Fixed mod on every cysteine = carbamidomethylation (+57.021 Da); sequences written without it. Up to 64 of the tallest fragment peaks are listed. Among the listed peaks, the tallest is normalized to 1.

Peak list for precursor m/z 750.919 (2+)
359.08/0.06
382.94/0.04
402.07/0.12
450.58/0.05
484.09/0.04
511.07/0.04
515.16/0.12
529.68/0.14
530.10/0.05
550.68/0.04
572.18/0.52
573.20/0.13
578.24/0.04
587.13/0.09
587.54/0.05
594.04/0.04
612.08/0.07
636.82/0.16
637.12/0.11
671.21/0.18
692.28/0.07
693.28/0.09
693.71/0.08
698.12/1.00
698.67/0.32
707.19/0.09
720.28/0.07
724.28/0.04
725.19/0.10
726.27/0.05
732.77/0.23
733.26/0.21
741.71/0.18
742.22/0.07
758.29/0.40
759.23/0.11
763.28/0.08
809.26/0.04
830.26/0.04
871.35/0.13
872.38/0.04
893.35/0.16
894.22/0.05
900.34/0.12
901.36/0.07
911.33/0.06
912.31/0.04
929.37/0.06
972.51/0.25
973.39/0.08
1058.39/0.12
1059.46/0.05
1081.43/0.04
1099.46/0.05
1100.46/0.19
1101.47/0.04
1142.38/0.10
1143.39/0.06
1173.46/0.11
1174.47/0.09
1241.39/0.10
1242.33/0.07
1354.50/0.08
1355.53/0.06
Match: ESALQTLSVGLVQR, 99%
Modified residues: none; Formula: C64H113N19O22; Share of listed intensity explained: 40%; Measured neutral mass: 1499.823 Da
Fragment annotation:
m/z 382.94: b4-H2O
m/z 402.07: y3
m/z 511.07: b5-H2O
m/z 515.16: y4
m/z 550.68: y10²⁺
m/z 572.18: y5
m/z 573.20: y5 iso1
m/z 612.08: b6-H2O
m/z 671.21: y6
m/z 725.19: b7-H2O
m/z 741.71: parent-H2O²⁺
m/z 758.29: y7
m/z 759.23: y7 iso1
m/z 830.26: b8
m/z 871.35: y8
m/z 872.38: y8 iso1
m/z 911.33: b9-H2O
m/z 929.37: b9
m/z 972.51: y9
m/z 973.39: y9 iso1
m/z 1081.43: b11-H2O
m/z 1099.46: b11
m/z 1100.46: y10
m/z 1101.47: y10 iso1

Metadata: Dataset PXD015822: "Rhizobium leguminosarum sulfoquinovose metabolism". Material from Rhizobium cf. leguminosarum was analysed. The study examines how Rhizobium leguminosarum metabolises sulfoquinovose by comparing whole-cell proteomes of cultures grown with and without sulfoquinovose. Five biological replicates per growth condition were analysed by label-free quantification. Whole-cell lysates in SDS buffer, acetone precipitation, urea/thiourea resuspension, TCEP reduction, chloroacetamide alkylation, overnight trypsin digestion, C18 StageTip cleanup; label-free DDA on LTQ Orbitrap Elite. The peptides result from digestion with trypsin. Fragment spectra were generated by CID and measured on LTQ Orbitrap Elite. Fragments were measured at unit resolution, so match them within 0.5 m/z.